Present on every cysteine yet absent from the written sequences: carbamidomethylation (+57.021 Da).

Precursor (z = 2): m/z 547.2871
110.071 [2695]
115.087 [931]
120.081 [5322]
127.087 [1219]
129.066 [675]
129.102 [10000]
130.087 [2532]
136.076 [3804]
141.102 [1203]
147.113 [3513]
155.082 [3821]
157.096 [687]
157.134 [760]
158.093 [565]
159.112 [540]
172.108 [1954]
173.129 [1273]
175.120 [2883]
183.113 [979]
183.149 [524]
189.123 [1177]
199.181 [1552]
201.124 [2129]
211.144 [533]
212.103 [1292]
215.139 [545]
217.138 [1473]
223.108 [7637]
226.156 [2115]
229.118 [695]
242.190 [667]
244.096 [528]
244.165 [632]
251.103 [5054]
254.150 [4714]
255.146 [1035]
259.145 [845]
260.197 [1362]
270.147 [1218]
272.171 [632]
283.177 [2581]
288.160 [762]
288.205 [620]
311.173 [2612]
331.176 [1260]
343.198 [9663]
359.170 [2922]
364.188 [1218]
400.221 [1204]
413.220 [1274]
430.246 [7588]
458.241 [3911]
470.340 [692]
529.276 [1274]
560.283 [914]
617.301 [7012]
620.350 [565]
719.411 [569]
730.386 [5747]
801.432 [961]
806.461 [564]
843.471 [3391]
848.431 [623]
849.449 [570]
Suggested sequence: SYLLGNSSPR
How sure: near certain, 99%
Formula: C47H76N14O16; Precursor error: +3.0 ppm; Protein match: Prelamin-A/C (LMNA, P02545); Precursor neutral mass: 1092.560 Da
Ions assigned: 136.076 imm Y; 158.093 y1-NH3; 175.120 y1; 223.108 a2; 251.103 b2; 255.146 y2-NH3; 272.171 y2; 364.188 b3; 560.283 y5; 617.301 y6; 730.386 y7; 843.471 y8

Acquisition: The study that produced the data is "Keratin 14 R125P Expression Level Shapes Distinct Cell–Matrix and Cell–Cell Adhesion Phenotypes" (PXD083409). Derived from Homo sapiens. Experimental condition: material: integrin adhesion complexes from keratinocytes; time: 72 h culture; extract: DTBP-crosslinked integrin adhesion complex isolation, in-gel trypsin digestion. Digested with trypsin. These spectra were measured on Q Exactive HF.